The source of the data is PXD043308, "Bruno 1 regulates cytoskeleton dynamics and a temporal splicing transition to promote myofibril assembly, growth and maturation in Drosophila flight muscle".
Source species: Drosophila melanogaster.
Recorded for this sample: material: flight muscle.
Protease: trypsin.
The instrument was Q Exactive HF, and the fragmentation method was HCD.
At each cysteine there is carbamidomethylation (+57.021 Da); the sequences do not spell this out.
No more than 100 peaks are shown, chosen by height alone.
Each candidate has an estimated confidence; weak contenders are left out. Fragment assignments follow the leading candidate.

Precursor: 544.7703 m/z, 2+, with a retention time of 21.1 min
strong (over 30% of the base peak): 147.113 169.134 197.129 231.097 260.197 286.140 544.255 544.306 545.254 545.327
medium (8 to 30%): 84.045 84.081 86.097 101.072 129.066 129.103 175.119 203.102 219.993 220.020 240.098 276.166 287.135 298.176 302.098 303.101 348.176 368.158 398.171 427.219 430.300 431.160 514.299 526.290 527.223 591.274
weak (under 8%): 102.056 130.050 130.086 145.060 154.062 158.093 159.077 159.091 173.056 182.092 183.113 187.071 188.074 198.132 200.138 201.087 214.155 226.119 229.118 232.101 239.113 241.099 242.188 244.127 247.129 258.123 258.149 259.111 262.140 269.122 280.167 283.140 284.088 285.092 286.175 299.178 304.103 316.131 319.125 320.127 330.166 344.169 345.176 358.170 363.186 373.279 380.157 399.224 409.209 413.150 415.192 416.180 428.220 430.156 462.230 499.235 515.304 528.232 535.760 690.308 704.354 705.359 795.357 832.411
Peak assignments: y1 at 175.119; y2 at 276.166; y4 at 462.230; y5 at 591.274; y6 at 704.354; y7 at 832.411; y1-NH3 at 158.093; y5-H2O²⁺ at 287.135; y6-NH3²⁺ at 344.169; b2-H2O at 239.113; b2-NH3 at 240.098; b3-NH3 at 368.158; b7-H2O at 795.357; a1 at 101.072; precursor-H2O²⁺ at 535.760; E-H2O immonium at 84.045; L/I immonium at 86.097; E immonium at 102.056; b2-NH3 M+1 at 241.099
Peptide: QQQIEADTR, 99%
Modifications: none
Chemical formula: C43H73N15O18
Theoretical neutral mass: 1087.5258 Da
Precursor error: +0.2 ppm
Bond coverage: 6 of 8
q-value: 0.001
From protein: Limpet, isoform K (Lmpt, Q7KUQ6)
Species: Drosophila melanogaster
Stretches of unproven order: A6-D7